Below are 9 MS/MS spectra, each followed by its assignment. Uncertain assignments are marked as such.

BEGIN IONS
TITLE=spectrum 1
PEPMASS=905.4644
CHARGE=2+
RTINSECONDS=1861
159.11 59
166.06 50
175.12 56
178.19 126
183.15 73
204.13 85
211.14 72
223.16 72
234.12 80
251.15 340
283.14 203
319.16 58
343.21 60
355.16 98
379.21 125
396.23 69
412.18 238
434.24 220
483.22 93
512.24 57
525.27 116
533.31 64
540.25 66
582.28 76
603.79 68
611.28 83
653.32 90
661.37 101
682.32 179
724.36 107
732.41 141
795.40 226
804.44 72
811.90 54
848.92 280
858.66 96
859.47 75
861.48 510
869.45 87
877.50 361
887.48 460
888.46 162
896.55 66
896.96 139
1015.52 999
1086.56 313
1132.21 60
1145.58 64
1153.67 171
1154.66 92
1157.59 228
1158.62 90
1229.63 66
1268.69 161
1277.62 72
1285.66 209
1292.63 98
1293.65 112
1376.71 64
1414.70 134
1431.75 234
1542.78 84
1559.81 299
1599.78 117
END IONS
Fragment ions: 434.24 (y3+ +C[Propionamide]LK), 533.31 (y4+ +V), 661.37 (y6+ +GA), 732.41 (y7+ +A), 1015.52 (y10+ +PGE), 1086.56 (y11+ +A), 1157.59 (y12+ +A), 1285.66 (y14+ +GA), 1414.70 (y15+ +E), 1542.78 (y16+ +Q), 1599.78 (y17+ +G), 848.92 (y18++ +P), 211.14 (b2+ +LP), 396.23 (b4+ +GQ), 525.27 (b5+ +E), 582.28 (b6+ +G), 653.32 (b7+ +A), 724.36 (b8+ +A), 795.40 (b9+ +A), 1277.62 (b15+), 183.15 (a2+), 896.96 (parent-NH3++), 283.14 (internal PGQ), 355.16 (internal APGE), 412.18 (internal PGQE), 483.22 (internal PGEAGA), 540.25 (internal PGQEGA)
Candidates, best first:
1. LPGQEGAAAPGEAGAVC[Propionamide]LK - likely, 75%
2. other - long shot, 25%

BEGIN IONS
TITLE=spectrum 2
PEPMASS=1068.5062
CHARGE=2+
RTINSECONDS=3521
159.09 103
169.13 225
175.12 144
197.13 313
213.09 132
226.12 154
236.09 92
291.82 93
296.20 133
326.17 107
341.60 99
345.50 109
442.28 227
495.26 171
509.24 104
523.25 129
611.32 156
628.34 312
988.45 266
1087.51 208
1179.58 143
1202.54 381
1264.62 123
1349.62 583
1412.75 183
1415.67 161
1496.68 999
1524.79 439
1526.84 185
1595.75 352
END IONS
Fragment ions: -
Candidates, best first: unidentified

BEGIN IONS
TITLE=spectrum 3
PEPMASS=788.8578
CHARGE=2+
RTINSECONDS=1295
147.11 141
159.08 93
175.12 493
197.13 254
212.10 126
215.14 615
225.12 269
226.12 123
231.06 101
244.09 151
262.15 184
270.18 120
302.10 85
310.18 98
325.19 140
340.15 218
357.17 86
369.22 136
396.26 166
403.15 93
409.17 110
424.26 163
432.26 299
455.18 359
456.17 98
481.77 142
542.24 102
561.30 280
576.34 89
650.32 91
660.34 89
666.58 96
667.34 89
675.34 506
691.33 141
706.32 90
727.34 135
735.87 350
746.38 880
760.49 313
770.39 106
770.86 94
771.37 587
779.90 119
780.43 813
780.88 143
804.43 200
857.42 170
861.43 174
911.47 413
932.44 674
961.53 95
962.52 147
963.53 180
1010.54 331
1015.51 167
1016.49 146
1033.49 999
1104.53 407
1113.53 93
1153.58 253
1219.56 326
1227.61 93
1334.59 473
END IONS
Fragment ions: 175.12 (y1+ +R), 262.15 (y2+ +S), 432.26 (y4+ +GL), 561.30 (y5+ +E), 675.34 (y6+ +N), 746.38 (y7+ +A), 932.44 (y8+ +E[Carbamidomethyl]), 1033.49 (y9+ +T), 1104.53 (y10+ +A), 1219.56 (y11+ +D), 1334.59 (y12+ +D), 225.12 (b2-H2O+), 340.15 (b3-H2O+), 455.18 (b4-H2O+), 215.14 (a2+), 231.06 (internal DD), 244.09 (internal NE), 302.10 (internal DDA), 403.15 (internal DDAT)
Candidates, best first:
1. ELDDATE[Carbamidomethyl]ANEGLSR - very likely, 90%
Calculated monoisotopic mass: 1575.7013 Da; Cleavages seen: 11 of 13; Protein's organism: Homo sapiens

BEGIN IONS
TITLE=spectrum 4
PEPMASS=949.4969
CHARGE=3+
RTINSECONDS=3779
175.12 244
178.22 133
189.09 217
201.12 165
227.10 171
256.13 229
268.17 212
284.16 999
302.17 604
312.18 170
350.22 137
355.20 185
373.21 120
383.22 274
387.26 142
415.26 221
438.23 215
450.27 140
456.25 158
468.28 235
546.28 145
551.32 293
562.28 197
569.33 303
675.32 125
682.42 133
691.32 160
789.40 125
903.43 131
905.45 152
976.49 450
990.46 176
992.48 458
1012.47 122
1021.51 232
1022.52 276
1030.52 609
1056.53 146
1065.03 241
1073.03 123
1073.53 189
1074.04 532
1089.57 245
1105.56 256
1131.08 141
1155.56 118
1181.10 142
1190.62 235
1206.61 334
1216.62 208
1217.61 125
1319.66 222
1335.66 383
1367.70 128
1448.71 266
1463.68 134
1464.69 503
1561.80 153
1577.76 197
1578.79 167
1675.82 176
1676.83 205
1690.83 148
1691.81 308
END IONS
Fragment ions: -
Candidates, best first: unidentified

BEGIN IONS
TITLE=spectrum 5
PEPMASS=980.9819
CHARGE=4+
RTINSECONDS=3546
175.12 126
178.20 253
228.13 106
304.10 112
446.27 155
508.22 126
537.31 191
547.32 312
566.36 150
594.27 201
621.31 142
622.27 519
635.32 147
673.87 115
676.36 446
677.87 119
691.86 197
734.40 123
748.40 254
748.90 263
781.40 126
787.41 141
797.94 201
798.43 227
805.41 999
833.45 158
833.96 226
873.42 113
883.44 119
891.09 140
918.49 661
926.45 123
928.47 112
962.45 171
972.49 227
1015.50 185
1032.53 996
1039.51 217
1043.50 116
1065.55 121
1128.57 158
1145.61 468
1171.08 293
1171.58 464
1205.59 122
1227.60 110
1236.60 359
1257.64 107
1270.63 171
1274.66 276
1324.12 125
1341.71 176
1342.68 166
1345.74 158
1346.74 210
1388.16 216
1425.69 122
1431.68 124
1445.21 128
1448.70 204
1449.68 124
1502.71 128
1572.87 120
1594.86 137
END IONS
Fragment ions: 175.12 (y1+ +R), 446.27 (y4+ +GLT), 547.32 (y5+ +T), 676.36 (y6+ +E), 805.41 (y7+ +E), 918.49 (y8+ +L), 1032.53 (y9+ +N), 1145.61 (y10+ +L), 1274.66 (y11+ +E), 1324.12 (b23++), 1445.21 (b25++ +EL), 1039.51 (b27+++ +NL), 787.41 (y7-H2O+), 1015.50 (y9-NH3+), 1257.64 (y11-NH3+), 622.27 (b5-NH3+), 962.45 (b8-NH3+), 635.32 (b11-NH3++), 691.86 (b12-NH3++), 748.40 (b13-NH3++), 1594.86 (b14-NH3+), 797.94 (b14-NH3++), 833.45 (b15-NH3++), 228.13 (internal LN), 748.90 (b13-NH3++ isotope), 798.43 (b14-NH3++ isotope), 833.96 (b15-NH3++ isotope)
Candidates, best first:
1. QMELHPDKPPILLVAGKD[Dehydrated]DM[Oxidation]EMC[Carbamidomethyl]ELNLEETGLTR - long shot, 10%
2. QMELHPDKPPILLVAGKDD[Dehydrated]M[Oxidation]EMC[Carbamidomethyl]ELNLEETGLTR - long shot, 10%
3. QMELHPDKPPILLVAGKDDM[Oxidation]E[Dehydrated]MC[Carbamidomethyl]ELNLEETGLTR - long shot, 5%
4. other - likely, 75%
Same sequence; the site is what is uncertain.

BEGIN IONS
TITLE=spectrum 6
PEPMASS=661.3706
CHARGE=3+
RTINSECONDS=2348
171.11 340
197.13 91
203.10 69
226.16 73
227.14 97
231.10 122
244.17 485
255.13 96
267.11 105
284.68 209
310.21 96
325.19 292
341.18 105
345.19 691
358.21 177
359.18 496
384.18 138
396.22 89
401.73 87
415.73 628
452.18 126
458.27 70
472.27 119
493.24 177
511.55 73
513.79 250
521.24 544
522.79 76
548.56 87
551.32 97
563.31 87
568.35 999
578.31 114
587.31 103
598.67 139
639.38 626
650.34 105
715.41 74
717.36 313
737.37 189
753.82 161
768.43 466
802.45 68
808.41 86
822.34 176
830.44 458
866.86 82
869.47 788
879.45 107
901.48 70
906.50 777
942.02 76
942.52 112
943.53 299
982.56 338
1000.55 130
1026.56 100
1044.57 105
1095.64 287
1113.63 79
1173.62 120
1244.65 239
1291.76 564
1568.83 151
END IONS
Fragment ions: 244.17 (y2+ +PK), 358.21 (y3+ +N), 568.35 (y5+ +PL), 284.68 (y5++), 639.38 (y6+ +A), 768.43 (y7+ +E), 869.47 (y8+ +T), 982.56 (y9+ +L), 1095.64 (y10+ +L), 906.50 (y16++), 942.02 (y17++ +A), 171.11 (b2+ +VA), 1000.55 (b9+), 1113.63 (b10+ +L), 226.16 (y2-H2O+), 227.14 (y2-NH3+), 341.18 (y3-NH3+), 551.32 (y5-NH3+), 203.10 (internal TE-CO), 231.10 (internal TE), 267.11 (internal EH), 325.19 (internal PLN), 396.22 (internal APLN), 717.36 (internal PE[Methyl]EHPI), 942.52 (y17++ isotope)
Candidates, best first:
1. VAPE[Methyl]EHPILLTEAPLNPK - toss-up, 45%
2. VAPEE[Methyl]HPILLTEAPLNPK - toss-up, 45%
3. other - long shot, 10%
Same sequence; the site is what is uncertain.

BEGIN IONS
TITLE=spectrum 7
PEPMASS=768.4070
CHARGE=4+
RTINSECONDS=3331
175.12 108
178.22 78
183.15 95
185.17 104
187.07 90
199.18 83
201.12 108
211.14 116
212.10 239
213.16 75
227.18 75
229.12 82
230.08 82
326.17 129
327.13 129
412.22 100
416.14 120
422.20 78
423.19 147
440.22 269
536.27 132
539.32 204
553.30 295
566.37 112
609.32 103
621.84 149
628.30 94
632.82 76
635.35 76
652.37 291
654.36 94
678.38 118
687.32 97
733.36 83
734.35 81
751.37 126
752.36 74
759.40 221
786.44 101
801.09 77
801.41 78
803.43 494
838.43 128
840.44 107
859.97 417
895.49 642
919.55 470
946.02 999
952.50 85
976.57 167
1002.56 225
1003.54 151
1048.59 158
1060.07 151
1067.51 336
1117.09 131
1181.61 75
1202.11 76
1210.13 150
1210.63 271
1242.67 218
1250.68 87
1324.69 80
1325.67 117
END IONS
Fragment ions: 175.12 (y1+ +R), 919.55 (y8+), 1048.59 (y9+ +E), 1242.67 (y10+ +H[Carbamidomethyl]), 621.84 (y10++), 678.38 (y11++ +L), 803.43 (y13++ +SY), 859.97 (y14++ +L), 895.49 (y15++ +A), 946.02 (y16++ +T), 1002.56 (y17++ +L), 1060.07 (y18++ +D), 1117.09 (y19++ +N), 1181.61 (y20++ +E), 212.10 (b2+ +NP), 327.13 (b3+ +D), 440.22 (b4+ +I), 553.30 (b5+ +L), 652.37 (b6+ +V), 838.43 (b8+ +GE), 1067.51 (b10+ +ND), 1210.13 (b22++), 422.20 (b4-H2O+), 423.19 (b4-NH3+), 536.27 (b5-NH3+), 635.35 (b6-NH3+), 412.22 (a4+), 185.17 (internal LV-CO), 187.07 (internal GE), 199.18 (internal IL-CO), 201.12 (internal LS), 213.16 (internal LV), 227.18 (internal IL), 229.12 (internal DI), 230.08 (internal ND), 326.17 (internal PDI), 416.14 (internal GEND), 1210.63 (b22++ isotope)
Candidates, best first:
1. NPDILVGENDLTALSYLH[Carbamidomethyl]EPAVLHNLR - likely, 70%
2. other - long shot, 30%

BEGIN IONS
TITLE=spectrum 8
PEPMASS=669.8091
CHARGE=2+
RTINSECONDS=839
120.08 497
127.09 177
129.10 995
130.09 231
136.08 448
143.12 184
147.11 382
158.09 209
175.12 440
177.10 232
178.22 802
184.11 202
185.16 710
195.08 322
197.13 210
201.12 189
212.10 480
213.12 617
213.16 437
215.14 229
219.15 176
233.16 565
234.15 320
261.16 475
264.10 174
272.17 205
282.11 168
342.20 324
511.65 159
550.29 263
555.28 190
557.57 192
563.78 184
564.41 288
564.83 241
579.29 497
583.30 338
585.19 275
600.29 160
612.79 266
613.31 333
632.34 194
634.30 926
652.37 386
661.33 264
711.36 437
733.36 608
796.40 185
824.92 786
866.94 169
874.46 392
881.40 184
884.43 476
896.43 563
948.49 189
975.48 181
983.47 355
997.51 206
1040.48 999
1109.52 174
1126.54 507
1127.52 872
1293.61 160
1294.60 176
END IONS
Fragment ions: 175.12 (y1+ +R), 272.17 (y2+ +P), 634.30 (y5+ +SC[Propionamide]T), 733.36 (y6+ +V), 896.43 (y7+ +Y), 983.47 (y8+ +S), 1040.48 (y9+ +G), 1127.52 (y10+ +S), 612.79 (y11++ +P), 212.10 (b2+ +NP), 158.09 (y1-NH3+), 1109.52 (y10-H2O+), 195.08 (b2-NH3+), 282.11 (b3-NH3+), 184.11 (a2+), 136.08 (imm. Y)
Candidates, best first:
1. NPSGSYVSC[Propionamide]TPR - likely, 70%
2. other - long shot, 30%

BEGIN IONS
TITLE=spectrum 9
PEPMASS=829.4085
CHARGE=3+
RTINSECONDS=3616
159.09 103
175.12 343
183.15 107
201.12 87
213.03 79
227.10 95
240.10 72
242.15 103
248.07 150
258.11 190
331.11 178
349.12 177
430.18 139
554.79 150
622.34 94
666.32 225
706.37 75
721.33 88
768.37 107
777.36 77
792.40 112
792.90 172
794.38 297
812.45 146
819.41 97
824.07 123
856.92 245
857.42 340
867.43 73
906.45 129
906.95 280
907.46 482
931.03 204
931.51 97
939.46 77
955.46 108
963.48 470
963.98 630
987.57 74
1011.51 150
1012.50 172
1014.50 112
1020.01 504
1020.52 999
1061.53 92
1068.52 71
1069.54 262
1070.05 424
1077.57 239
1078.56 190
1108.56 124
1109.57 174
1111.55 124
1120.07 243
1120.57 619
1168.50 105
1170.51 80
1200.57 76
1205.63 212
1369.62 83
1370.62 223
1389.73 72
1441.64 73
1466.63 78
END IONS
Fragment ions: 175.12 (y1+ +R), 666.32 (y5+), 794.38 (y6+ +Q), 907.46 (y7+ +L), 1077.57 (y9+ +GL), 1205.63 (y11+ +GA), 792.40 (y15++), 856.92 (y16++ +E), 906.45 (y17++ +V), 963.48 (y18++ +N), 1020.01 (y19++ +L), 1069.54 (y20++ +V), 1120.07 (y21++ +T), 248.07 (b2+ +SC[Carbamidomethyl]), 349.12 (b3+ +T), 1168.50 (b11+), 777.36 (y6-NH3+), 1011.51 (y19-NH3++), 1111.55 (y21-NH3++), 331.11 (b3-H2O+), 430.18 (b4-H2O+), 201.12 (internal TV), 242.15 (internal LQ), 792.90 (y15++ isotope), 857.42 (y16++ isotope), 963.98 (y18++ isotope), 1020.52 (y19++ isotope), 1070.05 (y20++ isotope), 1120.57 (y21++ isotope)
Candidates, best first:
1. SC[Carbamidomethyl]TVLNVEGDALGAGLLQNYVDR + a sodium ion in place of a proton (+21.982 Da) (site open) - very likely, 90%
Protein's organism: Homo sapiens

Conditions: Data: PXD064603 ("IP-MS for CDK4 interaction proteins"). The sample material stems from Homo sapiens. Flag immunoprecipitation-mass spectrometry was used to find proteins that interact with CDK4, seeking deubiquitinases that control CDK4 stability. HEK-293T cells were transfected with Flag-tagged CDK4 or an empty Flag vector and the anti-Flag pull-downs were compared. HEK-293T cells transfected with Flag-CDK4 or Flag empty vector for 48 h, NP-40 lysis, Flag M2-agarose immunoprecipitation, SDS-PAGE, in-gel digestion; Orbitrap Fusion Lumos LC-MS/MS. Conditions of this sample: strain: HEK-293T; material: cells; genotype: Flag-CDK4 overexpression; treatment: anti-Flag immunoprecipitation; time: 48 h after transfection; extract: Flag M2-agarose pull-down, SDS-PAGE. Digestion of the proteins employed trypsin. MS/MS on Orbitrap Fusion Lumos, fragmentation by HCD.